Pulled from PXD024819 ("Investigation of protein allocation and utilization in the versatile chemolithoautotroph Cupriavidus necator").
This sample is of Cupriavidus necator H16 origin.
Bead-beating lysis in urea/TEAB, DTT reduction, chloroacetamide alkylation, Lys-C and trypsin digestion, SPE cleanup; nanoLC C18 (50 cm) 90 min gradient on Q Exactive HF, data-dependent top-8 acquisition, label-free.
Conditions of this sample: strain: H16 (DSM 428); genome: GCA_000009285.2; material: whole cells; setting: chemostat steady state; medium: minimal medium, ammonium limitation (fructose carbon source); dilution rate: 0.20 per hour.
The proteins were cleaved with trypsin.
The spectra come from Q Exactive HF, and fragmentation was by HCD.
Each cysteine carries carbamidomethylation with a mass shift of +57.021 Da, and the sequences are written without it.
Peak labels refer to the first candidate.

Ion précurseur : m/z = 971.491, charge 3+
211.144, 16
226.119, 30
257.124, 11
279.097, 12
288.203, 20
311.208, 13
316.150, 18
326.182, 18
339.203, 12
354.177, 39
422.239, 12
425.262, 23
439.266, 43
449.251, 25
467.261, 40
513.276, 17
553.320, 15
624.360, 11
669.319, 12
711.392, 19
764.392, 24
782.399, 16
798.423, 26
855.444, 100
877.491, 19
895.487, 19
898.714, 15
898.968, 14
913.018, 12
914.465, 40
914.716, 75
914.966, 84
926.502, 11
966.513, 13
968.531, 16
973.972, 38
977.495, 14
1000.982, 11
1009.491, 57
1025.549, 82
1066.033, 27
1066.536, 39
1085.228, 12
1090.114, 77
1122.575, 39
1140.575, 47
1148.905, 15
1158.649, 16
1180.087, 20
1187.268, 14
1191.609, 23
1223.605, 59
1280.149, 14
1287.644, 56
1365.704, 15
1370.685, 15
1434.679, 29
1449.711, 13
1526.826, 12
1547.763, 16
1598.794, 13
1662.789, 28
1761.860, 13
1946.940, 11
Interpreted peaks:
y2 +IR: 288.203
y3 +H: 425.262
y4 +Q: 553.320
y5 +A: 624.360
y6 +S: 711.392
y7 +S: 798.423
y8 +G: 855.444
y9 +L: 968.531
y10 +G: 1025.549
y10 2+: 513.276
y11 +D: 1140.575
y12 +F: 1287.644
y13 +M(ox): 1434.679
y14 +L: 1547.763
y15 +D: 1662.789
y16 +V: 1761.860
y18 +GQ: 1946.940
y18 2+: 973.972
y19 2+ +A: 1009.491
y20 2+ +I: 1066.033
y21 2+ +L: 1122.575
y22 2+ +D: 1180.087
y23 2+ +S: 1223.605
y24 2+ +L: 1280.149
b5: 354.177
b6 +L: 467.261
b8 +SD: 669.319
b9 +L: 782.399
b10 +I: 895.487
b15: 1365.704
y13-CH4SO: 1370.685
y15-CH4SO: 1598.794
y19-CH4SO 2+: 977.495
y19-NH3 2+: 1000.982
y23-CH4SO 2+: 1191.609
b6-H2O: 449.251
b9-H2O: 764.392
a5: 326.182
a6: 439.266
internal AGP: 226.119
internal AGQ: 257.124
internal LSD: 316.150
internal GPAL: 339.203
y20 2+ M+1: 1066.536
Putative peptide: GAGPALSDLIAGQVDLM(ox)FDGLGSSAQHIR
Match confidence: 99%
Other contenders: none in contention
Modified residues: oxidation on M17; Chemical formula: C125H202N36O42S; Calculated mass: 2911.4498 Da; Matched intensity: 71%; Cleavages seen: 22 of 28; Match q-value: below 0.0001; Protein's organism: Cupriavidus necator